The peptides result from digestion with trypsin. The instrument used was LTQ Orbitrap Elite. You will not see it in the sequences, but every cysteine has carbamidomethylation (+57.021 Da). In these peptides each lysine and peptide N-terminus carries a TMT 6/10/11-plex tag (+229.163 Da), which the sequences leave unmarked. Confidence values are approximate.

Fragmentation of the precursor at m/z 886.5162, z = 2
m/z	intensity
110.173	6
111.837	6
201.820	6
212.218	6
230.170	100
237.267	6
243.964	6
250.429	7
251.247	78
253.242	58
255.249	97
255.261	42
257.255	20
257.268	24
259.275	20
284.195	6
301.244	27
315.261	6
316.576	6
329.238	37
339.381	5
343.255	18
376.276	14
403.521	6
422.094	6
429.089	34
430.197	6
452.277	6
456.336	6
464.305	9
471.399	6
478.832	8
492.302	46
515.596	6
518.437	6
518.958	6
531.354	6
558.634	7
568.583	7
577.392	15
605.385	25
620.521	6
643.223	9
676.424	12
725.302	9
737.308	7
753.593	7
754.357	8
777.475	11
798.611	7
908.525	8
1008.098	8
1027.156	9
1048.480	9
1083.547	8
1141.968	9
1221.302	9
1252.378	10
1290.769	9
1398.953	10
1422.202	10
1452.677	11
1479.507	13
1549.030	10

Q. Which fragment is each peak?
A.
| m/z | ion |
|---|---|
| 376.276 | y1 |
| 908.525 | y7 |
| 329.238 | b1 |
| 492.302 | b2 |
| 605.385 | b3 |
| 676.424 | b4 |
| 777.475 | b5 |
| 301.244 | a1 |
| 464.305 | a2 |
| 577.392 | a3 |
| 230.170 | whole tag |

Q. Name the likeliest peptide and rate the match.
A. {"VYIATSSGSTSIK": 0.99}

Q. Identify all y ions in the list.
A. y1 and y7.

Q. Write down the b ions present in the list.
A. b1, b2, b3, b4 and b5.

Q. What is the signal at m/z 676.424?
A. Assignment for m/z 676.424: b4, i.e. the first 4 residues (VYIA), charge 1+.

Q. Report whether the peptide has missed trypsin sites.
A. There are none.